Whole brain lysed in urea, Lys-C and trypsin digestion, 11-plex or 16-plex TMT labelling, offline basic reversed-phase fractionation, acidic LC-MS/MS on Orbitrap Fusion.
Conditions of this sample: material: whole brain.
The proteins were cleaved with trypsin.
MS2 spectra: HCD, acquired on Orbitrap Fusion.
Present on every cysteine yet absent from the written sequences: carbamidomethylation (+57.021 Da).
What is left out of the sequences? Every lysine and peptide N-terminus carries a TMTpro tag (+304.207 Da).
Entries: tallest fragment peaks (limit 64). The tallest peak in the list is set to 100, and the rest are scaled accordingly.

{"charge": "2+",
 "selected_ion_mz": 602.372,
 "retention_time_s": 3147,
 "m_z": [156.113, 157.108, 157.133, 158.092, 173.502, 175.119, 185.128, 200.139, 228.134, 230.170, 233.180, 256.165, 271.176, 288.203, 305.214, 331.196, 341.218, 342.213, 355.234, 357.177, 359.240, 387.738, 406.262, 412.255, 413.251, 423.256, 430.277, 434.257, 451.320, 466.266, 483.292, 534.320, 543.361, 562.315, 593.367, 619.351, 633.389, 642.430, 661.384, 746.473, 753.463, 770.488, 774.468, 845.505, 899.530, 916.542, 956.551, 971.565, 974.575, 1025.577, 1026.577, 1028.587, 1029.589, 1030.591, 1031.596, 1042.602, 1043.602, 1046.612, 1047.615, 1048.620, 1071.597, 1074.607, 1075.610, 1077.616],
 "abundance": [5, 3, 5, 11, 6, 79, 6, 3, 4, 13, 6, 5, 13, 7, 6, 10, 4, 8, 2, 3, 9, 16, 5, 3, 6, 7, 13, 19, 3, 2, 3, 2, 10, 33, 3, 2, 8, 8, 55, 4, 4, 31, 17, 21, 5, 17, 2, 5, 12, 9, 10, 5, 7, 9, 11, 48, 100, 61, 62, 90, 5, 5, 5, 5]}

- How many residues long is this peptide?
  Peptide length = 8 residues.

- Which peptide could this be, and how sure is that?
  EQVIAALR
Match probability: 85%
Competing matches: EQVLAAIR (confidence 15%)

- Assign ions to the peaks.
  157.108	y1-H2O
157.133	internal-IA-CO
158.092	y1-NH3
175.119	y1
185.128	internal-IA
200.139	internal-QV-CO
228.134	internal-QV
256.165	internal-IAA
271.176	y2-NH3
288.203	y2
305.214	intact tag
341.218	internal-QVI
342.213	y3-NH3
355.234	internal-VIAA
359.240	y3
406.262	a1
412.255	internal-QVIA
413.251	y4-NH3
430.277	y4
434.257	b1
534.320	a2
543.361	y5
562.315	b2
593.367	parent-H2O 2+
633.389	a3
642.430	y6
661.384	b3
746.473	a4
753.463	y7-NH3
770.488	y7
774.468	b4
845.505	b5
916.542	b6

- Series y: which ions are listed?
  y1, y2, y3, y4, y5, y6 and y7.

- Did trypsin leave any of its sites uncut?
  None.

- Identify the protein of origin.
  UV excision repair protein RAD23 homolog B (Rad23b, Q4KMA2), residues 205 to 212 (other genes whose proteins hold it: 1).